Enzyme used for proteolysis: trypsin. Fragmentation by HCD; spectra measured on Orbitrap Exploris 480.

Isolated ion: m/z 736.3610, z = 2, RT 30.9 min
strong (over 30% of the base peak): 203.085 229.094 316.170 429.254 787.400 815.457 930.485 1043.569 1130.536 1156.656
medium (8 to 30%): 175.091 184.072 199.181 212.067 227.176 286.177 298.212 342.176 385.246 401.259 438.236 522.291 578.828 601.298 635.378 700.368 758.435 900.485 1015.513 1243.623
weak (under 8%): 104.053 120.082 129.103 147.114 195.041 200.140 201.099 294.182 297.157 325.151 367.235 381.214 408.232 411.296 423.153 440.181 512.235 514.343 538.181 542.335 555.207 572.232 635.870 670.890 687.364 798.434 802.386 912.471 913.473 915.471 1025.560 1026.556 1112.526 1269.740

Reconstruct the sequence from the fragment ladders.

The precursor's neutral mass is 1470.707 Da, given m/z 736.3610 and charge 2+.

From a start of water plus a proton (19.018), the y ions read from the C-terminal end:
y1 147.114: +128.096 = K
y2 294.182: +147.068 = F
y3 381.214: +87.032 = S
y4 438.236: +57.022 = G
y5 601.298: +163.062 = Y
y6 700.368: +99.070 = V
y7 787.400: +87.032 = S
y8 900.485: +113.085 = L/I
y9 1015.513: +115.028 = D
y10 1130.536: +115.023 = D
y11 1243.623: +113.087 = L/I
MH+ minus the last y ion: 228.09 = tentatively D + L/I, or E + V, or M + P, or N + N, order unknown

b series | from N-terminus | start H+ (1.007):
b2 229.094: +228.087 = tentatively M + P, or N + N, order unknown
b3 342.176: +113.082 = L/I
b5 572.232: +230.056 = tentatively D + D

Putting the steps together: <gap 228.087>LDDLSVYGSFK. This is not a full sequence. I and L are not distinguished.

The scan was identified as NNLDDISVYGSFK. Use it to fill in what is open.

228.087: NN, 228.086 by calculation
The peptide's calculated mass is 1470.699 Da.

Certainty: very high, 99%
What each peak is: 147.114: y1; 294.182: y2; 381.214: y3; 438.236: y4; 601.298: y5; 700.368: y6; 787.400: y7; 900.485: y8; 1015.513: y9; 1130.536: y10; 1243.623: y11; 229.094: b2; 342.176: b3; 572.232: b5; 129.103: y1-H2O; 1112.526: y10-H2O; 212.067: b2-NH3; 325.151: b3-NH3; 440.181: b4-NH3; 555.207: b5-NH3; 201.099: a2; 120.082: immonium F
Likely co-fragmented peptide: MALLIDGPNMLRK, 2+, precursor 736.41. Ions: 203.085: b2; 316.170: b3; 429.254: b4; 542.335: b5; 758.435: y6; 815.457: y7; 930.485: y8; 1043.569: y9; 1156.656: y10; 1269.740: y11